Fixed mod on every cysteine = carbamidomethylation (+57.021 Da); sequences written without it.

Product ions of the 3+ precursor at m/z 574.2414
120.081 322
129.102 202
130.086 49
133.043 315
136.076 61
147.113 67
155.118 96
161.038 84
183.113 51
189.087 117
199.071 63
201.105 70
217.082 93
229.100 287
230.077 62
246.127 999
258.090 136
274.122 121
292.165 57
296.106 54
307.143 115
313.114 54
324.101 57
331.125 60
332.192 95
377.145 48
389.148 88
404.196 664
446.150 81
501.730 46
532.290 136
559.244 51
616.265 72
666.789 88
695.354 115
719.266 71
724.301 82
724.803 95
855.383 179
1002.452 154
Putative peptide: CLDTNDFCYKPCK
Posterior probability: 0.99
Modifications: only the fixed ones | Elemental formula: C72H109N19O24S3 | Calculated monoisotopic mass: 1719.7055 Da | Observed mass: 1719.702 Da | Residues whose order the peaks leave open: C1-L2
Matched peaks:
mz,ion
120.08,imm. F
129.10,y1-H2O
130.09,y1-NH3
133.04,a1
136.08,imm. Y
147.11,y1
189.09,DT-CO internal
199.07,DT-H2O internal
217.08,DT internal
230.08,ND internal
246.13,a2
258.09,PC internal
274.12,b2
292.17,YK internal
296.11,CY-CO internal
307.14,y2
313.11,DTN-H2O internal
324.10,CY internal
331.13,DTN internal
377.15,NDF internal
389.15,b3
404.20,y3
446.15,DTND internal
501.73,y7++
532.29,y4
559.24,y8++
616.27,y9++
666.79,y10++
695.35,y5
719.27,b6
724.30,y11++
724.80,y11++ 13C
855.38,y6
1002.45,y7

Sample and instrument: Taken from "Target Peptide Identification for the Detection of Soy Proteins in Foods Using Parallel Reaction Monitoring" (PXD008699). Organism of origin: Glycine max. Sample conditions: material: seed (soy ingredient); extract: Tris-HCl urea DTT PVPP buffer, tryptic digest. Proteolytic enzyme: trypsin. MS instrument: Q Exactive | fragmentation: HCD.